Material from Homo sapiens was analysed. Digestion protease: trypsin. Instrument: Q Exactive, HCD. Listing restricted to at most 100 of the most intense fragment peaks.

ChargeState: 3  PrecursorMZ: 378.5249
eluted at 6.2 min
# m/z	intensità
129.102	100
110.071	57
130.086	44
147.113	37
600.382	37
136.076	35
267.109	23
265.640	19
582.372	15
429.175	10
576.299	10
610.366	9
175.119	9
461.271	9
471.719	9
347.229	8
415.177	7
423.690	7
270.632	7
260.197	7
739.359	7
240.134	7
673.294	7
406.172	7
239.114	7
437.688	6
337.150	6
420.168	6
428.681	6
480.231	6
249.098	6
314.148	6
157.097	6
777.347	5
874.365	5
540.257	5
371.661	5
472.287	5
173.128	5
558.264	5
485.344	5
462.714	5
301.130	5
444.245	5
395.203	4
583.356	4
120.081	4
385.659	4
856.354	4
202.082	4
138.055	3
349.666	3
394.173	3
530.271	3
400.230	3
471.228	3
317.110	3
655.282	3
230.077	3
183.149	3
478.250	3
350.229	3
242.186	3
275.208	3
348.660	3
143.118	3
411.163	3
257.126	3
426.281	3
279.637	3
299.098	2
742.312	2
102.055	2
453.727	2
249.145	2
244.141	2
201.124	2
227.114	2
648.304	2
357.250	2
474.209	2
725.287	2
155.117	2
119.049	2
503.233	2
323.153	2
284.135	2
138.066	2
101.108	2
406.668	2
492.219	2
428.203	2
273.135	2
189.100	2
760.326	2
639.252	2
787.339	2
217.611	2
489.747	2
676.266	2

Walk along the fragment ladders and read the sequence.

Taking the precursor at m/z 378.5249 with its charge of 3+, we get a neutral mass of 1132.553 Da.

y ladder, read from the C-terminal end, beginning with water plus a proton (19.018):
y1 147.113: +128.095 = K
y2 260.197: +113.084 = L/I
y3 347.229: +87.032 = S
y4 461.271: +114.042 = N
y5 576.299: +115.028 = D
y6 739.359: +163.060 = Y
Final y -> MH+: 394.20 = residues left unassigned

b ladder, starting at 1.007 for a proton, read from the N-terminus:
b2 267.109: +266.102 = a gap that fits E + H (order open)
b3 395.203: +128.094 = K
b4 558.264: +163.061 = Y
b5 673.294: +115.030 = D
b6 787.339: +114.045 = N
b7 874.365: +87.026 = S
Taking water and the last b ion from MH+ leaves 241.18 = a gap that fits K + L/I (order open)

Result: <gap 266.102>KYDNSLK, incomplete where a mass is shown. Any L could be I.

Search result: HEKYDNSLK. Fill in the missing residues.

266.102: HE, 266.102 by calculation
The whole peptide comes to 1132.551 Da, against 1132.553 measured.

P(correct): 0.99
What each peak is: imm(K) = 101.108; imm(E) = 102.055; imm(H) = 110.071; y1-H2O = 129.102; y1-NH3 = 130.086; imm(Y) = 136.076; y1 = 147.113; internal SL-CO = 173.128; b3-H2O^2 = 189.100; internal SL = 201.124; internal NS = 202.082; internal DN = 230.077; a2 = 239.114; y2-H2O = 242.186; b2-H2O = 249.098; y2 = 260.197; b2 = 267.109; b4-H2O^2 = 270.632; b4^2 = 279.637; internal DNS-H2O = 299.098; internal DNS = 317.110; b5^2 = 337.150; y3 = 347.229; b6-NH3^2 = 385.659; b6^2 = 394.173; b3 = 395.203; b7-H2O^2 = 428.681; b7-NH3^2 = 429.175; b7^2 = 437.688; y4-NH3 = 444.245; y4 = 461.271; y8-H2O^2 = 489.747; a4 = 530.271; b4-H2O = 540.257; b4 = 558.264; y5 = 576.299; b5-H2O = 655.282; b5 = 673.294; y6 = 739.359; b6 = 787.339; b7-H2O = 856.354; b7 = 874.365